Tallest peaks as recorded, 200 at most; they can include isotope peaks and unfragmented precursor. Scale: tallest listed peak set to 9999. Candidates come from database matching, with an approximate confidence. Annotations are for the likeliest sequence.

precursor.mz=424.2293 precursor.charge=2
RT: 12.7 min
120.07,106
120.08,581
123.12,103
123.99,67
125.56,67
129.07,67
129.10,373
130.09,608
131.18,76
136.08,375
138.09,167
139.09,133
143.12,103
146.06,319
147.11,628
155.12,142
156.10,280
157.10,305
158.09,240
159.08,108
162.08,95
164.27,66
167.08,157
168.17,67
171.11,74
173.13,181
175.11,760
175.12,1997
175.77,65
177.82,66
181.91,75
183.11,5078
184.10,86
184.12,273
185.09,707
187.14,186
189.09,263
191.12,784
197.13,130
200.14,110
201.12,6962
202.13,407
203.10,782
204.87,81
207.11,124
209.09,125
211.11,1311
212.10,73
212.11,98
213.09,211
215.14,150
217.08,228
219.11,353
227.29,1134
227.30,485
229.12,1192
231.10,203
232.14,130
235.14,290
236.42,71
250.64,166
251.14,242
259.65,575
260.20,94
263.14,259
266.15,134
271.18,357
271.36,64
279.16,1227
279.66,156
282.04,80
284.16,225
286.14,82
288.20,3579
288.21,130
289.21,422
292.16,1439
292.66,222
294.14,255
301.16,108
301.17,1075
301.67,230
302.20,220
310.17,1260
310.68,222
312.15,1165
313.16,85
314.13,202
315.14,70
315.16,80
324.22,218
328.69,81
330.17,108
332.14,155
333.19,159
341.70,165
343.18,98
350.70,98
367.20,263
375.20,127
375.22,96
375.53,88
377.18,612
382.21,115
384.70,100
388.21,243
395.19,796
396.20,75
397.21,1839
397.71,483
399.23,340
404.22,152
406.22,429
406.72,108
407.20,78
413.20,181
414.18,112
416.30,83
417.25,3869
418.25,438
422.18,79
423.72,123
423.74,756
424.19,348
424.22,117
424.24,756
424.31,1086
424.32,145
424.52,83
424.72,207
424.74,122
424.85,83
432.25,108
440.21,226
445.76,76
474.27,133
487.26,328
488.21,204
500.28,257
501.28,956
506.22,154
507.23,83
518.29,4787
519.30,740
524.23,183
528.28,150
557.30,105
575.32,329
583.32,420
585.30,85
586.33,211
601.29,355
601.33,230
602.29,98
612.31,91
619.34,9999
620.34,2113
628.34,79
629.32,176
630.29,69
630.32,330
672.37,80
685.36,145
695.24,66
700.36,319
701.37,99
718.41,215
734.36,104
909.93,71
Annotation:
158.09	y1-NH3
175.11	int. TT-CO
175.12	y1
185.09	int. TT-H2O
201.12	a2
202.13	a2 M+1
203.10	int. TT
211.11	b2-H2O
212.11	b2-H2O M+1
213.09	int. TE-H2O
229.12	b2
231.10	int. TE
250.64	y4-H2O^2+
259.65	y4^2+
271.18	y2-NH3
288.20	y2
289.21	y2 M+1
301.17	y5-H2O^2+
301.67	y5-H2O^2+ M+1
310.17	y5^2+
310.68	y5^2+ M+1
312.15	b3-H2O
313.16	b3-H2O M+1
314.13	int. TTE-H2O
315.14	int. TTE-H2O M+1
330.17	b3
332.14	int. TTE
350.70	y6-H2O^2+
399.23	y3-H2O
413.20	b4-H2O
417.25	y3
418.25	y3 M+1
500.28	y4-H2O
518.29	y4
519.30	y4 M+1
601.33	y5-H2O
619.34	y5
620.34	y5 M+1
718.41	y6
Peptide candidates:
1) EVTTEIR (99%)
PTMs: none
Theoretical neutral mass: 846.4447 Da
Organism: Homo sapiens
Cleavage: one end was not made by the enzyme
Residues the ladder does not order: none

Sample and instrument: Source species: Homo sapiens. The enzyme used for digestion was trypsin. Mass spectrometer: Orbitrap Exploris 480. Fragmentation method: HCD.